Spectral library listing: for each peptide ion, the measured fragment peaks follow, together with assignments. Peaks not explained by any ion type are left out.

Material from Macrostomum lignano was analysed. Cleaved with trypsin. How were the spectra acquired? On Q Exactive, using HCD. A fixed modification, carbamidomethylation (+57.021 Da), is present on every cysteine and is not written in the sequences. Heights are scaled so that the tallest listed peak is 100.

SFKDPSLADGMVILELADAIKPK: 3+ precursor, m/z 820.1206
#1 129.1025,100 y1-18
#2 244.1659,40 y2
#3 371.1929,27 int(LADA)
#4 1097.6566,25 y10
#5 372.2590,24 y3
#6 207.1133,24 a2
#7 478.2301,20 b4
#8 984.5687,20 y9
#9 1018.4850,19 b10
#10 742.4451,18 y7
#11 120.0812,18 imm F
#12 104.0534,17 imm M
#13 1210.7362,15 y11
#14 1248.5862,8 b12
#15 1149.5216,8 b11
#16 258.1086,8 int(ADA)
#17 671.4077,8 y6
#18 855.5297,7 y8
#19 1309.8071,7 y12
#20 226.1554,7 y2-18
#21 484.2404,7 int(PSLAD)
#22 102.0556,7 imm E
#23 556.3806,6 y5
#24 509.7463,6 b10(2+)
#25 235.1080,5 b2
#26 147.1127,5 y1
Estimated confidence: fairly high

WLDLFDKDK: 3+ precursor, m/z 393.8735
#1 120.0812,100 imm F
#2 159.0918,74 imm W
#3 129.1025,41 y1-18
#4 201.1237,37 int(LD-28)
#5 652.3305,31 y5
#6 505.2623,27 y4
#7 262.1400,26 y2
#8 390.2348,21 y3
#9 244.1293,20 y2-18
#10 229.1184,19 int(LD)
#11 880.4410,13 y7
#12 359.1568,13 int(DKD)
#13 147.1130,11 y1
#14 130.0864,10 y1-17
#15 765.4172,10 y6
#16 272.1762,7 a2
#17 506.2239,7 int(FDKD)
#18 233.1648,7 int(LF-28)
#19 487.2515,6 y4-18
#20 383.2106,6 y6(2+)
#21 326.6688,5 y5(2+)
#22 634.3186,5 y5-18
#23 372.2247,4 y3-18
#24 391.1967,4 int(FDK)
#25 187.1078,2 y3-17(2+)
#26 415.1972,2 b3
#27 388.1985,2 parent-17(3+)
#28 342.2019,2 int(LDL)
#29 300.1701,2 b2
#30 253.1337,2 y4(2+)
#31 261.1591,2 int(LF)
#32 195.6208,2 y3(2+)
#33 497.2687,2 y8(2+)
#34 491.2152,2 int(DLFD)
#35 440.7230,1 y7(2+)
#36 376.1869,1 int(DLF)
Estimated confidence: high

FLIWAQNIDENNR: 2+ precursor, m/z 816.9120
#1 261.1600,100 b2
#2 233.1651,76 a2
#3 1073.4985,62 y9
#4 1259.5774,49 y10
#5 120.0811,36 imm F
#6 874.4031,29 y7
#7 532.2480,29 y4
#8 159.0919,28 imm W
#9 1002.4608,28 y8
#10 647.2749,26 y5
#11 300.1707,15 int(IW)
#12 985.4357,15 y8-17
#13 374.2445,14 b3
#14 403.2046,12 y3
#15 272.1761,11 int(IW-28)
#16 760.3607,11 y6
#17 175.1192,10 y1
#18 1372.6643,9 y11
#19 258.1239,8 int(WA)
#20 560.3247,7 b4
#21 386.1815,7 y3-17
#22 1242.5546,6 y10-17
#23 371.2086,6 int(IWA)
#24 230.1288,6 int(WA-28)
#25 101.0716,5 imm Q
#26 857.3786,5 y7-17
#27 984.4496,5 y8-18
#28 1056.4707,4 y9-17
#29 631.3588,4 b5
#30 289.1615,4 y2
#31 199.1806,4 int(LI-28)
#32 200.1030,3 int(AQ)
#33 314.1452,3 int(AQN)
#34 272.1358,3 y2-17
#35 227.1756,3 int(LI)
#36 484.2922,3 int(LIWA)
#37 514.2369,2 y4-18
#38 243.1080,2 int(QN)
#39 630.2452,1 y5-17
#40 492.7300,1 y8-18(2+)
#41 515.2239,1 y4-17
#42 621.7783,1 y10-17(2+)
Estimated confidence: high

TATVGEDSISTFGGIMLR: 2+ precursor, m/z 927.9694
#1 175.1192,100 y1
#2 256.1292,28 b3-18
#3 981.5193,27 y9
#4 1482.7244,18 y14
#5 274.1406,14 b3
#6 173.0924,13 b2
#7 1181.6342,9 y11
#8 355.1975,9 b4-18
#9 1296.6593,8 y12
#10 646.3732,8 y6
#11 158.0927,8 y1-17
#12 145.0972,7 a2
#13 894.4862,7 y8
#14 793.4397,7 y7
#15 419.2427,6 y3
#16 120.0812,6 imm F
#17 1094.6075,5 y10
#18 1425.7080,4 y13
#19 112.0873,4 imm R-17
#20 589.3501,4 y5
#21 228.1346,3 int(GGI)
#22 1581.7955,2 y15
#23 412.2200,2 b5-18
#24 286.1404,2 int(VGE)
#25 129.1135,2 imm R
Estimated confidence: high

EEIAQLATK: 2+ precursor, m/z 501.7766
#1 631.3768,100 y6
#2 129.1023,73 y1-18
#3 231.0973,59 a2
#4 147.1127,50 y1
#5 313.1866,46 int(IAQ)
#6 319.1971,44 y3
#7 259.0922,44 b2
#8 248.1602,43 y2
#9 432.2814,42 y4
#10 241.0816,41 b2-18
#11 744.4612,33 y7
#12 102.0553,32 a1
#13 130.0863,31 y1-17
#14 354.1652,30 b3-18
#15 560.3400,27 y5
#16 543.3126,25 y5-17
#17 101.0713,25 imm Q
#18 230.1496,14 y2-18
#19 384.2238,12 int(AQLA)
#20 425.2022,10 b4-18
#21 542.3307,9 y5-18
#22 614.3495,8 y6-17
#23 301.1863,6 y3-18
#24 613.3657,5 y6-18
Estimated confidence: high

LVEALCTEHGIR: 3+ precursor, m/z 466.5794
#1 185.1650,100 a2
#2 872.4057,53 y7
#3 712.3748,46 y6
#4 201.0872,32 int(EA)
#5 482.2840,32 y4
#6 175.1193,26 y1
#7 133.0434,24 imm C(cam)
#8 345.2250,23 y3
#9 493.2488,21 y8(2+)
#10 173.0921,21 int(EA-28)
#11 213.1599,21 b2
#12 110.0718,20 imm H
#13 436.7058,20 y7(2+)
#14 985.4875,18 y8
#15 611.3278,17 y5
#16 201.1237,13 int(VE-28)
#17 157.1338,13 int(AL-28)
#18 183.0766,13 int(EA-18)
#19 229.1183,13 int(VE)
#20 584.2860,11 y10-18(2+)
#21 528.7675,10 y9(2+)
#22 102.0556,9 imm E
#23 288.2036,7 y2
#24 1056.5226,6 y9
#25 300.1552,6 int(VEA)
#26 296.1615,6 int(EAL-18)
#27 314.1717,4 int(EAL)
#28 428.1947,3 y7-17(2+)
#29 274.1216,3 int(LC)
#30 185.1285,3 int(AL)
#31 593.2854,3 y10(2+)
#32 143.1179,3 int(GI-28)
#33 854.3892,2 y7-18
#34 347.6837,2 y6-18(2+)
#35 171.1126,2 int(GI)
#36 427.6997,2 y7-18(2+)
Estimated confidence: high